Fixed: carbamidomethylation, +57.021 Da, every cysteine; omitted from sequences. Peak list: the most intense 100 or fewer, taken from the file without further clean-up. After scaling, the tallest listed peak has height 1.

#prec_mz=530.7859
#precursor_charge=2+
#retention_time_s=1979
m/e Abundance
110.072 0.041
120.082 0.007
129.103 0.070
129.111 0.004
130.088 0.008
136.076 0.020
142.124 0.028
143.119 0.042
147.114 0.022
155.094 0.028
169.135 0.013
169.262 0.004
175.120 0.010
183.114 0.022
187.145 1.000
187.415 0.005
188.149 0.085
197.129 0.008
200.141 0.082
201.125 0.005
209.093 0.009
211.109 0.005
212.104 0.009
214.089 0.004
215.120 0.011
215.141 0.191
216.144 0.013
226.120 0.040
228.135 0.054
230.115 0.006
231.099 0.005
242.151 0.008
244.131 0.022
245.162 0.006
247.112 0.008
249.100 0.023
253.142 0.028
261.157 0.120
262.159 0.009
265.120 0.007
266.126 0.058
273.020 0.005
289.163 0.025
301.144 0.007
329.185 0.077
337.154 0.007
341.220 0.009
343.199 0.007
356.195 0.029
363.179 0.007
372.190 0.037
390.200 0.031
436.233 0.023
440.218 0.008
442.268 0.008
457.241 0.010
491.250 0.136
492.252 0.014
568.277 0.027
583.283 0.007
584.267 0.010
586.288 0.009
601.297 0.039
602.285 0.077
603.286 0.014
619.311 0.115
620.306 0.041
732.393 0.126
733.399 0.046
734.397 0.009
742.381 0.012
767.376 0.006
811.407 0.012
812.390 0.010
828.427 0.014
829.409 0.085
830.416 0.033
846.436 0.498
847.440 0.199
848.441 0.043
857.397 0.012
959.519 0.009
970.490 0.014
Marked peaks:
- y1 +K, 147.11
- y2 +N, 261.16
- y3 +E, 390.20
- y4 +T, 491.25
- y5 +Q, 619.31
- y6 +L, 732.39
- y7 +N, 846.44
- y8 +L, 959.52
- b2 +TL, 215.14
- b3 +N, 329.19
- b4 +L, 442.27
- y1-H2O, 129.10
- y1-NH3, 130.09
- y2-NH3, 244.13
- y3-H2O, 372.19
- y5-H2O, 601.30
- y5-NH3, 602.29
- y7-H2O, 828.43
- y7-NH3, 829.41
- b2-H2O, 197.13
- a2, 187.15
- int. LN-CO, 200.14
- int. QT-H2O, 212.10
- int. LN, 228.14
- int. QT, 230.12
- int. TE, 231.10
- int. LQ, 242.15
- int. LNL, 341.22
- int. LQT, 343.20
- int. NLQ, 356.20
- int. NLQT, 457.24
- a2 13C, 188.15
- b2 13C, 216.14
- y2 13C, 262.16
- y4 13C, 492.25
- y5-NH3 13C, 603.29
- y6 13C, 733.40
- y6 13C2, 734.40
- y7-NH3 13C, 830.42
- y7 13C, 847.44
- y7 13C2, 848.44
ID: TLNLQTENK
Confidence in the match: very high, 99%
Not ruled out: -
Monoisotopic mass: 1059.5560 Da; Bonds covered: 8 of 8; Species: Homo sapiens; Precursor neutral mass: 1059.557 Da

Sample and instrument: The sample derives from Homo sapiens. Fragmented by HCD.